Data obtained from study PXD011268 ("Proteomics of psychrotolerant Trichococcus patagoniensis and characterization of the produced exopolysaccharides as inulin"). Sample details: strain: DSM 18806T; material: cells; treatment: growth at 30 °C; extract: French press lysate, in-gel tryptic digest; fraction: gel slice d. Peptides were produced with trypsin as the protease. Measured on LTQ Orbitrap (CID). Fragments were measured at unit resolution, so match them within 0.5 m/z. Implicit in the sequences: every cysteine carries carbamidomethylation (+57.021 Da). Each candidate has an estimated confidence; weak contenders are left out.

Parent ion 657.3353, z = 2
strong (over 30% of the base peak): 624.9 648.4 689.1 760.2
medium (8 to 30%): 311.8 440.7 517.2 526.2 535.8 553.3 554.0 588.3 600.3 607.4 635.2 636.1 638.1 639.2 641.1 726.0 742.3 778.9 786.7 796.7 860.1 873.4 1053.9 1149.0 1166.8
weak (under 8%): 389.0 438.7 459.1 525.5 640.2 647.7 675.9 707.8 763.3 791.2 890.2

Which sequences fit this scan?
[Gln->pyro-Glu]-QAEELATAQELK
Estimated confidence: 99%

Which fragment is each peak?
[(311.8, "b3"), (389.0, "y3"), (440.7, "b4"), (517.2, "y4"), (526.2, "a5"), (535.8, "b5-H2O"), (554.0, "b5"), (588.3, "y5"), (624.9, "b6"), (648.4, "p-H2O++"), (689.1, "y6"), (726.0, "b7"), (760.2, "y7"), (873.4, "y8")]

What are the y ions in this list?
y3, y4, y5, y6, y7 and y8.